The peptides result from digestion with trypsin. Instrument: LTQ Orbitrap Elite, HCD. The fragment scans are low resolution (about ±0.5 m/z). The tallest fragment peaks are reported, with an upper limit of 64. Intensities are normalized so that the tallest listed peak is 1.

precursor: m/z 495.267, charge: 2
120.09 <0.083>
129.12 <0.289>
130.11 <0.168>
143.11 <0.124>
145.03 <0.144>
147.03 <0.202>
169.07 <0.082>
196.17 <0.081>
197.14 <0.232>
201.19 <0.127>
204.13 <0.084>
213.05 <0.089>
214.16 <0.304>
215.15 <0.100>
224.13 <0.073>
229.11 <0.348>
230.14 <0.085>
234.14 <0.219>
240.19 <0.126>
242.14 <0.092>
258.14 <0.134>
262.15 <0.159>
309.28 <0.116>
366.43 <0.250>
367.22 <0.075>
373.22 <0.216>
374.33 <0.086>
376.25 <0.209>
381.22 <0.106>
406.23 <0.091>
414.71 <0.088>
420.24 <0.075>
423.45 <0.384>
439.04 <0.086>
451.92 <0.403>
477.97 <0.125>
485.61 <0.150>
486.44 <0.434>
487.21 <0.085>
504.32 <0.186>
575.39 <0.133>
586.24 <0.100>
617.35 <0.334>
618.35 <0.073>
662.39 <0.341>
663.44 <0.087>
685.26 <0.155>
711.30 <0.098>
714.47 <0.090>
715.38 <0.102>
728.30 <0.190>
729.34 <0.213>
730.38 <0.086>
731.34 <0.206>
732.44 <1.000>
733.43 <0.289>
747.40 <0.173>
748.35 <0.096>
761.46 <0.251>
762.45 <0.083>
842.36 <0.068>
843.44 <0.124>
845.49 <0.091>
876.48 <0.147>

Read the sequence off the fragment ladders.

From precursor m/z 495.267 and charge 2+, the neutral mass comes to 988.519 Da.

Here is the y series, read from the C-terminus and starting from water plus a proton (19.018):
y1 147.03: +128.01 = K/Q
y2 262.15: +115.12 = D
y3 376.25: +114.10 = N
y4 504.32: +128.07 = K/Q
y5 617.35: +113.03 = L/I
y6 732.44: +115.09 = D
y7 845.49: +113.05 = L/I
MH+ exceeds the last y ion by 144.04, corresponding to a gap that fits G + S (order open)

Starting from a proton (1.007), the b series reads from the N-terminus:
b2 145.03: +144.02 = a gap that fits G + S (order open)
b3 258.14: +113.11 = L/I
b4 373.22: +115.08 = D
b? 843.44: +470.22 = an open gap
Last b -> MH+ - H2O (whole peptide): 128.08 = K/Q

These steps get as far as <144.02>LDL(K/Q)ND(K/Q), leaving the gaps open. Mass does not tell L from I, so L stands for either.

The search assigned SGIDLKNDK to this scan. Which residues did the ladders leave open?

SG weighs 144.053, for the gap of 144.02.
Its calculated mass is 988.519 Da, and the precursor gives 988.519.

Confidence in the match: high, 99%
Peak annotations: 129.12 (y1-H2O), 145.03 (b2), 147.03 (y1), 240.19 (b3-H2O), 258.14 (b3), 262.15 (y2), 309.28 (y5(2+)), 373.22 (b4), 376.25 (y3), 423.45 (y7(2+)), 451.92 (y8(2+)), 486.44 (precursor-H2O(2+)), 504.32 (y4), 617.35 (y5), 618.35 (y5 iso1), 714.47 (y6-H2O), 715.38 (y6-NH3), 732.44 (y6), 733.43 (y6 iso1), 843.44 (b8), 845.49 (y7)